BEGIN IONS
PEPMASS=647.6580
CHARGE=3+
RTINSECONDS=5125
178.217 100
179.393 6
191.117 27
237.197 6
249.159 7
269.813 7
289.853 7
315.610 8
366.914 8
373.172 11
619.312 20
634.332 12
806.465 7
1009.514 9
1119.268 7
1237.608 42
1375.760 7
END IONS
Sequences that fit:
#1 AFDSGIIPMEFVNK(+114.04)MK - 0.55
#2 none of these - 0.45
Assigned peaks: 1237.608 y9, 191.117 a2, 619.312 y9^2+, 634.332 y4, 373.172 DSGI internal, 1009.514 y7

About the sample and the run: The biological source of the sample is Homo sapiens. Experimental condition: strain: HEK293T; material: cells; genotype: mysterin RING finger and RZ finger mutant (H4014N/H4509A) overexpression; extract: K-ε-GG ubiquitin remnant peptide enrichment. Digestion of the proteins employed trypsin. Setup: Orbitrap Fusion Lumos, HCD.